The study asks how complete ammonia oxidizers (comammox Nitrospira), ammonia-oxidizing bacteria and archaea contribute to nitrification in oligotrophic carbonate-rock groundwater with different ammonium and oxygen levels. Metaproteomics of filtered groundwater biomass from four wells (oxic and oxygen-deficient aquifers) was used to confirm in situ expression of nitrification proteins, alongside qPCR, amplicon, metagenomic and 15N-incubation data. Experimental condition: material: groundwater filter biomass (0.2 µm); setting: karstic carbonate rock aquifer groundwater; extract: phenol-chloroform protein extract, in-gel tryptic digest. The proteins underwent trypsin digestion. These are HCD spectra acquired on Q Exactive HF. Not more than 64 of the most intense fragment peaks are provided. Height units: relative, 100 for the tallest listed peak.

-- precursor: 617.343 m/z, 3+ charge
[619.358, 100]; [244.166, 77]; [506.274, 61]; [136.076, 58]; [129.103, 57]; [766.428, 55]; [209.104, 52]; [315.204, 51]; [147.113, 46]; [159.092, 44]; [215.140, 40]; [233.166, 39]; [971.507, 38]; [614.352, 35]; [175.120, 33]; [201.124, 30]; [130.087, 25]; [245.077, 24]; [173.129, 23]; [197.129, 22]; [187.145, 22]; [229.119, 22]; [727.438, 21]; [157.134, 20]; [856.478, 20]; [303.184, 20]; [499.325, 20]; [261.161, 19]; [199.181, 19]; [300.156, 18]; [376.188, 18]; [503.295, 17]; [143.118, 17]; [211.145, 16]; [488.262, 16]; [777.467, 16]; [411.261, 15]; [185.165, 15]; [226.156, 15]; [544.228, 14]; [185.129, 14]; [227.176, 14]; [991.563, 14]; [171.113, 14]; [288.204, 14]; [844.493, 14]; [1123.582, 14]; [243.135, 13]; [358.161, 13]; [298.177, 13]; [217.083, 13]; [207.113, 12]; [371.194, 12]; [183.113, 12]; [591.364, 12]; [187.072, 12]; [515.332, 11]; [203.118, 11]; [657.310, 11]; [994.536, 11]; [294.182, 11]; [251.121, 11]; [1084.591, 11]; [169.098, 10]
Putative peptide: HAPSIIFLDEIDAIAPK
Estimated confidence: high, 99%
Close rivals: -
PTMs: none
Monoisotopic mass: 1848.9985 Da
Matched intensity: 73%
Cleavages seen: 12 of 16
Measured neutral mass: 1849.007 Da
What each peak is: [(619.358, "b6"), (244.166, "y2"), (506.274, "b5"), (129.103, "y1-H2O"), (766.428, "b7"), (209.104, "b2"), (315.204, "y3"), (147.113, "y1"), (215.140, "internal-EI-CO"), (233.166, "internal-IF-CO"), (971.507, "y9"), (614.352, "y6"), (201.124, "internal-SI"), (130.087, "y1-NH3"), (245.077, "internal-DE"), (173.129, "internal-SI-CO"), (229.119, "internal-LD"), (727.438, "y7"), (157.134, "internal-AI-CO"), (856.478, "y8"), (499.325, "y5"), (261.161, "internal-IF"), (199.181, "internal-II-CO"), (300.156, "internal-IDA"), (376.188, "internal-FLD"), (488.262, "b5-H2O"), (411.261, "y4-NH3"), (226.156, "y2-H2O"), (185.129, "internal-AI"), (227.176, "internal-II"), (1123.582, "b10"), (243.135, "internal-EI"), (358.161, "internal-LDE"), (298.177, "y3-NH3"), (217.083, "internal-DE-CO"), (371.194, "internal-DAIA"), (183.113, "internal-SI-H2O"), (591.364, "a6"), (187.072, "internal-DA"), (994.536, "b9"), (1084.591, "y10"), (169.098, "internal-AP")]